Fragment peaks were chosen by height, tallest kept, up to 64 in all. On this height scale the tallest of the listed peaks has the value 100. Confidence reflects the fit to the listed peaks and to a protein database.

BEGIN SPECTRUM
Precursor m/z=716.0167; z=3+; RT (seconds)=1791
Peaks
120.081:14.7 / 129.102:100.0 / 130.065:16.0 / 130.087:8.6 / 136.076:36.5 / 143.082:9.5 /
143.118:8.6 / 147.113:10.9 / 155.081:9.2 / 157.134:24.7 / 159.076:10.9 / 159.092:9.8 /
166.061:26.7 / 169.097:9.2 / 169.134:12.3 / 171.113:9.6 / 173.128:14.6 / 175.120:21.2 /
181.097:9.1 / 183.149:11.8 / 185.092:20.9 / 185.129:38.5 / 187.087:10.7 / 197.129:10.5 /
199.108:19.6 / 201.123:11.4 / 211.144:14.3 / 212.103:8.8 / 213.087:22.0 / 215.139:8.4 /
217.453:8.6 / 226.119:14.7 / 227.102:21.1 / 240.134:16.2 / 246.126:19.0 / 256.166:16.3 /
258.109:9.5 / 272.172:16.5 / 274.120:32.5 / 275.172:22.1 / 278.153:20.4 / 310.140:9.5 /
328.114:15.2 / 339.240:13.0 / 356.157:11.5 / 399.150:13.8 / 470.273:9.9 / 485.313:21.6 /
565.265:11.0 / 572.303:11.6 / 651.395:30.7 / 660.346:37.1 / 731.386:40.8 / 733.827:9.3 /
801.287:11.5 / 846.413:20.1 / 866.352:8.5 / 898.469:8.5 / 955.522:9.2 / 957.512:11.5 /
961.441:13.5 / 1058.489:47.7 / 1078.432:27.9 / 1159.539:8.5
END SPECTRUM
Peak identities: 147.11: y1+ | 278.15: y2+ | 565.27: y5+ | 866.35: y8+ | 1078.43: y10+ | 185.13: b2+ | 256.17: b3+ | 955.52: b11+ | 129.10: y1-H2O+ | 130.09: y1-NH3+ | 157.13: a2+
Candidates, best first:
#1 IAAAGISGEKGIPDADDATDMK (high, 90%)
Mods: none; Formula: C89H148N24O35S; Calculated monoisotopic mass: 2145.0260 Da; Precursor mass error: +1.1 ppm; Matched intensity: 24%; Cleavages seen: 8 of 21; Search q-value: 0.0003; Protein: NAD(P)-binding protein (AA0117_g5520, A0A177DH43); Neutral mass: 2145.028 Da; Order taken from the database: I1-A2, A4-G11, P13-D14, A15-D17, A18-D20

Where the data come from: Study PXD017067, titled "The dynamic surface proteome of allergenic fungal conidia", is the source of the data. Recorded for this sample: organism: Alternaria alternata; material: resting conidia. The protein sample was treated with trypsin for digestion. The instrument in this experiment was Q Exactive.